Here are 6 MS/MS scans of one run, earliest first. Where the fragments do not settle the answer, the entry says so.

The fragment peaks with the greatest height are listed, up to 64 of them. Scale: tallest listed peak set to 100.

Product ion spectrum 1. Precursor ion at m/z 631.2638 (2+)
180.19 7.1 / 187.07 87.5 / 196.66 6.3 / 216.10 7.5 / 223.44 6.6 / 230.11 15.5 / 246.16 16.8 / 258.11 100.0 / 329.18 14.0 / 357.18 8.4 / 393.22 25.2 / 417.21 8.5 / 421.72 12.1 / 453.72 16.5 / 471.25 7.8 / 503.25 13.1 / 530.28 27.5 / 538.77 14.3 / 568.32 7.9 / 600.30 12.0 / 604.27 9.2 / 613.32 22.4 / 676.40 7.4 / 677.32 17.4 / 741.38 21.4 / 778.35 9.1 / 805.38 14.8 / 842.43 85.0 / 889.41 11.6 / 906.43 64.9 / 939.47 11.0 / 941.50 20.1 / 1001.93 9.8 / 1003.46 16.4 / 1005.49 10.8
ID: none found

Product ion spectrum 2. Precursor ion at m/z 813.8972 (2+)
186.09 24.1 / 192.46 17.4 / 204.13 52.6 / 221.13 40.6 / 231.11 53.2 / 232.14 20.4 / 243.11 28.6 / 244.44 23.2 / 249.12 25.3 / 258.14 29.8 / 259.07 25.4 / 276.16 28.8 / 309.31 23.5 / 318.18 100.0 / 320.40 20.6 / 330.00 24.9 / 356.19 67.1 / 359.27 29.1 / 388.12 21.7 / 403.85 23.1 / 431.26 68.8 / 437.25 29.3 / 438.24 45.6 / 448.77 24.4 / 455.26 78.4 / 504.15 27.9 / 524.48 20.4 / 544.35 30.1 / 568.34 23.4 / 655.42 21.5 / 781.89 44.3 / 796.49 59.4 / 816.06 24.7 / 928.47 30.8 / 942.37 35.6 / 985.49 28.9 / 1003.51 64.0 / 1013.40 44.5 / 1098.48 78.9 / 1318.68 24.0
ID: no reliable match

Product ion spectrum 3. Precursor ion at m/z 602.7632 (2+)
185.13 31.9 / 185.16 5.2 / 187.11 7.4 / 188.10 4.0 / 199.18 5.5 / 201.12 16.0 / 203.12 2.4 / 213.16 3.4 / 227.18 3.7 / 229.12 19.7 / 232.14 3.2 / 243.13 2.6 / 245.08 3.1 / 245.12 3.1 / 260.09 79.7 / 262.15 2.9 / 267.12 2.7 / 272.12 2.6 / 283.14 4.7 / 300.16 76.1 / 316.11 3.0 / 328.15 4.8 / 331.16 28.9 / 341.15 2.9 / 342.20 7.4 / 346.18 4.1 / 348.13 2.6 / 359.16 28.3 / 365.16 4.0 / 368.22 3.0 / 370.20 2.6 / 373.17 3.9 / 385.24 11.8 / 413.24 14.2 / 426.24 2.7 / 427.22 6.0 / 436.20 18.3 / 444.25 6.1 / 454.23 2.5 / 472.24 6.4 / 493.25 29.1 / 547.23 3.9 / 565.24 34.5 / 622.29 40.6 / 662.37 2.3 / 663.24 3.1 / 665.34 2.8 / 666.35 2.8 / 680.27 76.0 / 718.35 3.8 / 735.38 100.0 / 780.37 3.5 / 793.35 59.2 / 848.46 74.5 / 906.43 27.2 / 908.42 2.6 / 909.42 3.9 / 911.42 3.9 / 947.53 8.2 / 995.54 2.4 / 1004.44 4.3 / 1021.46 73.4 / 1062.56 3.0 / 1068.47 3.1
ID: none found

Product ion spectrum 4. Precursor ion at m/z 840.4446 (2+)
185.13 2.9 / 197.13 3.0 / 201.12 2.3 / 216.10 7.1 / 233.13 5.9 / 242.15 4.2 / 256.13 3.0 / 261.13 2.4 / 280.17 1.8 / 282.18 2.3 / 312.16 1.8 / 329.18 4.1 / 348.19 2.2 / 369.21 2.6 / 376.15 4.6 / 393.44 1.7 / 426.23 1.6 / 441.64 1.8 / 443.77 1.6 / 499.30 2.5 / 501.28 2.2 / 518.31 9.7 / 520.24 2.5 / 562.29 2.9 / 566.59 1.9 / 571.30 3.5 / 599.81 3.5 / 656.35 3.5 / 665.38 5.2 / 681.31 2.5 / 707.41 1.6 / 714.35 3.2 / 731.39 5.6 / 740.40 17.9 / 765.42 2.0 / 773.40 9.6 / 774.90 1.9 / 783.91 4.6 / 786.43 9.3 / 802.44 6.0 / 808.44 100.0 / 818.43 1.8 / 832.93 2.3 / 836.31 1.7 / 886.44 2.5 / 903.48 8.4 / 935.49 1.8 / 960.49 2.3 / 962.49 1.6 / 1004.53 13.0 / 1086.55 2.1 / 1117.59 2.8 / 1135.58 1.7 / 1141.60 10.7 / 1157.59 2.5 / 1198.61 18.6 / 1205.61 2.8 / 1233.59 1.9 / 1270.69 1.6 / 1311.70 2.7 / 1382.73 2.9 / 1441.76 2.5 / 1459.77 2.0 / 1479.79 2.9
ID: unknown

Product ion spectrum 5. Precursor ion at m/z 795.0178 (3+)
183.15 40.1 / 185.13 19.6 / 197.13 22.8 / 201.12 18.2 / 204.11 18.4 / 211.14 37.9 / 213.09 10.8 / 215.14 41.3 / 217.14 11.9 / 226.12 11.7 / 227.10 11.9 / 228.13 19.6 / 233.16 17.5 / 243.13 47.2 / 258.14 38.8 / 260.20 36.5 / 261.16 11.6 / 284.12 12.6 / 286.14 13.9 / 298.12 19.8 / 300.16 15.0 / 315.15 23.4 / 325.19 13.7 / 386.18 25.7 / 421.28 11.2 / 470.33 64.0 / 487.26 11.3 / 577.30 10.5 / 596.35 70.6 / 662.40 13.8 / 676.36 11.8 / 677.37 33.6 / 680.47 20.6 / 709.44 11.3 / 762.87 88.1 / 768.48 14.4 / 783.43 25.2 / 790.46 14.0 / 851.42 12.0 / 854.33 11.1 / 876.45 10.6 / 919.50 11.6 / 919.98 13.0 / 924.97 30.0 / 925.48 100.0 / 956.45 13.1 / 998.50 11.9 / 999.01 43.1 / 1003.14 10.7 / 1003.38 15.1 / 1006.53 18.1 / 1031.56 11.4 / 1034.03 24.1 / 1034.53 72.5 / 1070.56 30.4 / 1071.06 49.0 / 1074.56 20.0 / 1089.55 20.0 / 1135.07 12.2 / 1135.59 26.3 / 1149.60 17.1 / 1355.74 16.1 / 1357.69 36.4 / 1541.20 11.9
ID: unassigned
Some peaks fit a peptide that may have been co-isolated: IESTIIRPNGFFSEIGQFVAR (3+, m/z 794.43): b2 243.13, y6 677.37, y7 790.46, y8 919.50, y9 1006.53, y12 1357.69

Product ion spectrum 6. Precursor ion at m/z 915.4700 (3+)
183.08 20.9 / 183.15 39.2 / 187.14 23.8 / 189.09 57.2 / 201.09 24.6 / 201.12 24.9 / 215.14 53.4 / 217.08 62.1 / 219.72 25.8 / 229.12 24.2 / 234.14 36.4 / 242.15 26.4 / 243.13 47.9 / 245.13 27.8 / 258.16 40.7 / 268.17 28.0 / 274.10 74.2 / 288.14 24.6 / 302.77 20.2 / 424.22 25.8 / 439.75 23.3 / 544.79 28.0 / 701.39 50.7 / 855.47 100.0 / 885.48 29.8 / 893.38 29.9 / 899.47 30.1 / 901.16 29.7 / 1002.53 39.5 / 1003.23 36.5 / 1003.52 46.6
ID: unidentified

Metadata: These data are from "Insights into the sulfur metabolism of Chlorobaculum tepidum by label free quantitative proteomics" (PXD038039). The biological material was derived from Chlorobaculum tepidum TLS. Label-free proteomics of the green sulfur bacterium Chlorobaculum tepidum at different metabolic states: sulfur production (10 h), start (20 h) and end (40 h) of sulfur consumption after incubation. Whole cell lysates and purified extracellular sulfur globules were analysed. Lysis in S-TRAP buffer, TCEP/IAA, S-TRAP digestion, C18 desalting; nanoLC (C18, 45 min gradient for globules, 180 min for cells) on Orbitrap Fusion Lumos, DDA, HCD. Digestion: trypsin. The technique used to fragment the peptides was HCD.